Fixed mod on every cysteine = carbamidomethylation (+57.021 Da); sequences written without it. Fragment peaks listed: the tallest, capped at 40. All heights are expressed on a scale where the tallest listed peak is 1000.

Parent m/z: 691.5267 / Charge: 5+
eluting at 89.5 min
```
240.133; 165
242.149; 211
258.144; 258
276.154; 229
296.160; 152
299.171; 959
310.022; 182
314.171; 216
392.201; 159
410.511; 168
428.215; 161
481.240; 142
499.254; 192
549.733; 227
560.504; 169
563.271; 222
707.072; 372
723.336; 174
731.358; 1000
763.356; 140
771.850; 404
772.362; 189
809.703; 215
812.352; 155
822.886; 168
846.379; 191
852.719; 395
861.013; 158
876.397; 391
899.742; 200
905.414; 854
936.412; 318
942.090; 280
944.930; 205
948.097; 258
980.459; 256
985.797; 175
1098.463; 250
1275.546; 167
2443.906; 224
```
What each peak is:
276.154: y2 +EK
563.271: y5 +ATD
731.358: y7 +PA
846.379: y8 +D
1098.463: y10 +HD
549.733: y10++
771.850: y15++
944.930: y19++
980.459: y20++ +A
723.336: y22+++ +HA
809.703: y25+++ +ATS
852.719: y26+++ +E
876.397: y27+++ +A
905.414: y28+++ +S
948.097: y29+++ +Q
985.797: y30+++ +L
299.171: b3 +NAI
428.215: b4 +E
499.254: b5 +A
258.144: y2-H2O
763.356: y15-NH3++
936.412: y19-NH3++
481.240: b5-H2O
240.133: internal PAA
242.149: internal LQ
296.160: internal AIE-H2O
314.171: internal AIE
Best candidate: NAIEALQSAEATSHAASSATSGTAKHDDPAATDEK (0.99)
Modifications: none; Formula: C140H225N43O59; Monoisotopic mass: 3452.5928 Da; Matched intensity: 76%; Backbone bonds with an ion: 17 of 34; Protein match: Mitochondrial SSU ribosomal protein (ECC02_002768, A0A7J6YC73); Neutral mass: 3452.597 Da

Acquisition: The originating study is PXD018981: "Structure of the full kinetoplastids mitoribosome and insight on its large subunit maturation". The study covers Leishmania tarentolae and Trypanosoma cruzi cruzi. The proteins underwent trypsin digestion. Spectra were acquired on Q Exactive.